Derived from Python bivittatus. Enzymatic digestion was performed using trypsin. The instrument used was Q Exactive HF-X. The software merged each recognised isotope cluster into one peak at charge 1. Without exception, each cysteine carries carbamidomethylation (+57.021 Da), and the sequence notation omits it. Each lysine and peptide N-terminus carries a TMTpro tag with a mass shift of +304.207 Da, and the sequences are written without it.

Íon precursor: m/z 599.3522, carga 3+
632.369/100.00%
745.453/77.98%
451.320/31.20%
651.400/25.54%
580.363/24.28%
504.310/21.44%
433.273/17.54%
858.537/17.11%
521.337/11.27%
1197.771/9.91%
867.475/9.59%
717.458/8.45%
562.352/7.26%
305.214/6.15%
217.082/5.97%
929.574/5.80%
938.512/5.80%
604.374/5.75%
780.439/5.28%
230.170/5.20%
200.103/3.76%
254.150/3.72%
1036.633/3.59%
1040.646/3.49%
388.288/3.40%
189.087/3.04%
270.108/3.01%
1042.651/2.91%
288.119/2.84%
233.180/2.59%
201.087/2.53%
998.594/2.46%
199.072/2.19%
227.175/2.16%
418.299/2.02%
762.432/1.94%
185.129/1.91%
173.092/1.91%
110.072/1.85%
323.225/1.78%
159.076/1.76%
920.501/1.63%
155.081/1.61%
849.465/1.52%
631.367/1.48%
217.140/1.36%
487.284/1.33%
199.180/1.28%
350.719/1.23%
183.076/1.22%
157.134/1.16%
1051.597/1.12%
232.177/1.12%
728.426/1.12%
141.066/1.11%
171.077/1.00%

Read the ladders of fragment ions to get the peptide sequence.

Neutral mass 1795.035 Da (precursor m/z 599.3522, 3+).

y series from the C-terminal end, starting value H2O + H+ (19.018):
y1 451.320: +432.302 = K(+304.21)
y2 580.363: +129.043 = E
y3 651.400: +71.037 = A
y4 780.439: +129.039 = E
y5 867.475: +87.036 = S
y6 938.512: +71.037 = A
y7 1051.597: +113.085 = L/I
Last y ion to MH+: 744.45 = an unread stretch

b ladder from the N-terminus, baseline proton = 1.007:
b1 433.273: +432.266 = Q with the terminal +304.21
b2 504.310: +71.037 = A
b3 632.369: +128.059 = Q
b4 745.453: +113.084 = L/I
b5 858.537: +113.084 = L/I
b6 929.574: +71.037 = A

Peptide match QAQILASEAEK; calc. mass 1795.034 Da. Telling L from I takes more than these masses.

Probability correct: 99%
Fragment assignments: 141.066 = AS-18 internal | 157.134 = LA-28 internal | 159.076 = AS internal | 173.092 = EA-28 internal | 183.076 = EA-18 internal | 185.129 = LA internal | 189.087 = SE-28 internal | 199.072 = SE-18 internal | 199.180 = IL-28 internal | 200.103 = AQ internal | 201.087 = EA internal | 217.082 = SE internal | 227.175 = IL internal | 270.108 = ASE-18 internal | 288.119 = ASE internal | 305.214 = whole tag | 433.273 = b1 | 451.320 = y1 | 487.284 = b2-17 | 504.310 = b2 | 562.352 = y2-18 | 580.363 = y2 | 604.374 = a3 | 632.369 = b3 | 651.400 = y3 | 717.458 = a4 | 728.426 = b4-17 | 745.453 = b4 | 762.432 = y4-18 | 780.439 = y4 | 849.465 = y5-18 | 858.537 = b5 | 867.475 = y5 | 920.501 = y6-18 | 929.574 = b6 | 938.512 = y6 | 998.594 = b7-18 | 1051.597 = y7